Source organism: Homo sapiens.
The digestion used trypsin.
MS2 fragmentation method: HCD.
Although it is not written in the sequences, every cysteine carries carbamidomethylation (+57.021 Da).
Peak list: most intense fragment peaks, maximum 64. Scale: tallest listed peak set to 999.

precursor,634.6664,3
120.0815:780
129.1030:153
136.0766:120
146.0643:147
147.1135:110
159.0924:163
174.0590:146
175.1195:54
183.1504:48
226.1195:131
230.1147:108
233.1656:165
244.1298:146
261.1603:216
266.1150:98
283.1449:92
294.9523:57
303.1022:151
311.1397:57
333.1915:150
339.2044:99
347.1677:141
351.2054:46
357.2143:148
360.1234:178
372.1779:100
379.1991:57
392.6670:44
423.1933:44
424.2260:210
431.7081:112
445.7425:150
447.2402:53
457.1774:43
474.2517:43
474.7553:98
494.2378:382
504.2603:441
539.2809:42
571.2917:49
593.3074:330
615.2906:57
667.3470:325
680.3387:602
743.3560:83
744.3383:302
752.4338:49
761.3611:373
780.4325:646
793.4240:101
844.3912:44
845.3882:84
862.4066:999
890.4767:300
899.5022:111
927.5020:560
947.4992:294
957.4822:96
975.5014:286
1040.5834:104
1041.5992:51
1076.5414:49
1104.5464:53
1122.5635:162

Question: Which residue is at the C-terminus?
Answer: Lysine, symbol K.

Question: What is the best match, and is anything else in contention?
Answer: DKIFYLFLTQEGNWK
Estimated probability: 99%

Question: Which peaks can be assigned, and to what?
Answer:
120.08	F immonium
129.10	y1-H2O
136.08	Y immonium
147.11	y1
159.09	W immonium
226.12	b2-H2O
230.11	int(TQ)
233.17	int(IF-CO)
244.13	b2
261.16	int(IF)
283.14	int(FY-CO)
311.14	int(FY)
333.19	y2
339.20	b3-H2O
357.21	b3
372.18	y6-H2O++
423.19	y7-NH3++
424.23	int(IFY)
431.71	y7++
447.24	y3
504.26	y4
571.29	int(FYLF)
615.29	y5-H2O
667.35	b5
743.36	y6-H2O
744.34	y6-NH3
752.43	a6
761.36	y6
780.43	b6
844.39	y7-H2O
845.39	y7-NH3
862.41	y7
899.50	a7
927.50	b7
957.48	y8-H2O
975.50	y8
1040.58	b8
1104.55	y9-H2O
1122.56	y9

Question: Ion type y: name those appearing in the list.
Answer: y1, y2, y3, y4, y6, y7, y8 and y9.

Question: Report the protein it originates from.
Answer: Sorting nexin-4 (SNX4, O95219), residues 174 to 188.

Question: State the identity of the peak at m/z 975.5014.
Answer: Assignment for m/z 975.5014: y8, i.e. the last 8 residues (LTQEGNWK), charge 1+.

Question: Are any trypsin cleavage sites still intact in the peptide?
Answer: 1 altogether: after K2.